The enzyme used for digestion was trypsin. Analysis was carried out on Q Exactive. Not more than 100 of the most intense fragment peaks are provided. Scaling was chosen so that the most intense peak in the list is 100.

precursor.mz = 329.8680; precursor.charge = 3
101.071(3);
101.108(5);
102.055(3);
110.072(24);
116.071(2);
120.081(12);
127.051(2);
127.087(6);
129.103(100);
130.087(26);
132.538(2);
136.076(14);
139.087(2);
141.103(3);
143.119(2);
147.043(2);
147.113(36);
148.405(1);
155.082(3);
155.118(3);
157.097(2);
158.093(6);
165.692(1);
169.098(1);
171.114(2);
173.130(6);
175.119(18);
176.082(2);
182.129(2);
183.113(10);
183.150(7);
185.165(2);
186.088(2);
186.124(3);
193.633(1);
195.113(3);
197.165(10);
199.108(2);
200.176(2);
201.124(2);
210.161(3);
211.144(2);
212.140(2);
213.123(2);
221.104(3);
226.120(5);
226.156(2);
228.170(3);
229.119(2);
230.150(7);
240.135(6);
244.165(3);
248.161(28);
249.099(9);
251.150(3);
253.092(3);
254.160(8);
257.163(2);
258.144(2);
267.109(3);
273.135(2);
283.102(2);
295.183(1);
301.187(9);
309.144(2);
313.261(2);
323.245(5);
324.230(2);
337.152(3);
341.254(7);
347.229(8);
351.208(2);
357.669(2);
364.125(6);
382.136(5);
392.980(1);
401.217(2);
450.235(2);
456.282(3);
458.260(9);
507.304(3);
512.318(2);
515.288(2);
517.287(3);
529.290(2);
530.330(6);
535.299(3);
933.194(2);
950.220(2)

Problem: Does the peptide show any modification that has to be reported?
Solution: No reportable modification.

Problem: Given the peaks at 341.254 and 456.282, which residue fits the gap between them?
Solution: Between the peaks lies a gap of 115.028, matching aspartate (D), for which the residue mass is 115.027.

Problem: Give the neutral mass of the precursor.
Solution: Multiplying (m/z − 1.00728) by 3 gives a neutral mass of 986.582 Da.

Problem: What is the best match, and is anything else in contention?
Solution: {"KVLDGQVTK": "90%"}

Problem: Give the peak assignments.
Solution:
immonium Q	101.07
a1	101.11
y2-17(2+)	116.07
y1-18	129.10
y1-17	130.09
y1	147.11
a2	200.18
b2-18	210.16
b2-17	211.14
b2	228.17
y2-18	230.15
y2	248.16
y5-17(2+)	258.14
a3	313.26
b3-18	323.25
b3-17	324.23
b3	341.25
y3	347.23
b4	456.28
y4-17	458.26
y5-17	515.29

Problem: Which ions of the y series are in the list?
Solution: y1, y2 and y3.

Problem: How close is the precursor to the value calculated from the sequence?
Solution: The calculated m/z comes out at 329.8660, for an error of +6.2 ppm.

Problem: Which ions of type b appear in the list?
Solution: b2, b3 and b4.

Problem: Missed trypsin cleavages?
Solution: 1, located after K1.